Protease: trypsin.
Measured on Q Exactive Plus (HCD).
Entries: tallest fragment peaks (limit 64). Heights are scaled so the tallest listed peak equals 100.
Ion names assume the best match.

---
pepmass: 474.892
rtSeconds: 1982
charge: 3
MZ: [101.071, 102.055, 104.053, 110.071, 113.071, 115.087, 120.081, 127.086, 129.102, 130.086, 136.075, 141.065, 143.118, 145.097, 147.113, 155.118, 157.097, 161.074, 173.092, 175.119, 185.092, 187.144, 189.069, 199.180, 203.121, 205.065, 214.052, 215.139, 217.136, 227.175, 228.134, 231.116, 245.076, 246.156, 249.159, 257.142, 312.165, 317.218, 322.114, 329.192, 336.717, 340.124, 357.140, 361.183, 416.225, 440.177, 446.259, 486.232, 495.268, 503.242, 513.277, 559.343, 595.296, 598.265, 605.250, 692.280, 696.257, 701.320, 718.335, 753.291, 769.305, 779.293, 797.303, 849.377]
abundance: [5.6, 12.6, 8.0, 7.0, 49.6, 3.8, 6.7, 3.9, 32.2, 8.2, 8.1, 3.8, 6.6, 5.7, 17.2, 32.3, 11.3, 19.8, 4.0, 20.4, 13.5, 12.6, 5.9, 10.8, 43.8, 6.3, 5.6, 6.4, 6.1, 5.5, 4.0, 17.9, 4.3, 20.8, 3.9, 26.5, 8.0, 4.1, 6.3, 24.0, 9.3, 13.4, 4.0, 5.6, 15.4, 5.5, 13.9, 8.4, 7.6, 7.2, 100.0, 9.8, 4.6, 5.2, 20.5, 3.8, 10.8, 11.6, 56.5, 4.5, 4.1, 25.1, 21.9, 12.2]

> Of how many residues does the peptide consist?
It contains 14 residues.

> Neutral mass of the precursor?
1421.654 Da, obtained as 3 × (m/z − 1.00728).

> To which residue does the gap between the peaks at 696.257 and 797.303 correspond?
The observed gap, 101.046, agrees with the residue mass of threonine (T), 101.048.

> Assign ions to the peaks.
y5 513.28, y5(2+) 257.14, b8-H2O 779.29, y3 329.19, b8 797.30, y1 175.12, y4 416.23, b3 340.12, b7 696.26, y3-NH3 312.17, y5-H2O 495.27, imm(H) 110.07, b3-H2O 322.11, a8 769.31, int(PSGD) 357.14

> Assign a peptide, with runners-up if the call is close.
DSHPSGDTLPSPGR (99%)

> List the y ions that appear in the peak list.
y1, y3, y4 and y5.

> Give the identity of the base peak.
The signal at m/z 513.277 corresponds to y5, namely the last 5 residues (PSPGR), charge 1+.